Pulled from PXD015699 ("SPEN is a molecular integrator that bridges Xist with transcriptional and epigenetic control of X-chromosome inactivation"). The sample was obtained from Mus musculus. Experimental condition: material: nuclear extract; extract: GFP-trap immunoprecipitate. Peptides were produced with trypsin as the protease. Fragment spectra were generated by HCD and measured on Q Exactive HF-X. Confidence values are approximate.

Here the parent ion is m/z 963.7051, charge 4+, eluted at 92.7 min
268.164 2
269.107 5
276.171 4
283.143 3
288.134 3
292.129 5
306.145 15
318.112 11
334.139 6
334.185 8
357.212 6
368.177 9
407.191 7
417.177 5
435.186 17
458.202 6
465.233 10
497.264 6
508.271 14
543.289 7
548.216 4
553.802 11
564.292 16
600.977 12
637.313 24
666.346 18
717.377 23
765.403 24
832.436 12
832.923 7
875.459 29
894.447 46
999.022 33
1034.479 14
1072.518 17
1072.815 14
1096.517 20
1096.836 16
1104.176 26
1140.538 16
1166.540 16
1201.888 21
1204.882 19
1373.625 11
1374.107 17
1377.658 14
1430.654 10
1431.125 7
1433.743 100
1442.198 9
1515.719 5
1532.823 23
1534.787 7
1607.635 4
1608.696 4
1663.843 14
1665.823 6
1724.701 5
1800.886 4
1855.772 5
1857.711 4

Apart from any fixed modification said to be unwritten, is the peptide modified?
No modification to report.

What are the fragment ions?
y3 +FWR at 508.271; y4 +E at 637.313; y5 +K at 765.403; y6 +E at 894.447; y7++ +V at 497.264; y8++ +L at 553.802; y11 +PTE at 1433.743; y11++ at 717.377; y12 +V at 1532.823; y13 +M at 1663.843; y13++ at 832.436; y14 +H at 1800.886; y14+++ at 600.977; y16++ +PV at 999.022; y16+++ at 666.346; y22++ at 1377.658; y30+++ at 1201.888; b3 +TFG at 306.145; b4 +E at 435.186; b15 at 1724.701; b16 +M at 1855.772; b24++ at 1373.625; b28+++ at 1072.518; b3-H2O at 288.134; b4-H2O at 417.177; b5-H2O at 548.216; a4 at 407.191; int(HM) at 269.107; int(FK) at 276.171; int(GEM) at 318.112; int(FGE) at 334.139; int(PVH) at 334.185; int(VEK) at 357.212; int(VHM) at 368.177

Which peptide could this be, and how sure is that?
#1 TFGEMADAFKSDYFNMPVHMVPTELVEKEFWR	0.99

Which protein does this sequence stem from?
Lysine-specific demethylase 5B (Kdm5b, Q80Y84), residues 381 to 412.

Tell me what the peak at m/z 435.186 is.
The annotation at m/z 435.186 is b4, which stands for the first 4 residues (TFGE), charge 1+.

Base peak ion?
m/z 1433.743, ion y11, the last 11 residues (PTELVEKEFWR), charge 1+.

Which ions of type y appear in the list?
y3, y4, y5, y6, y7, y8, y11, y12, y13, y14, y16, y22 and y30.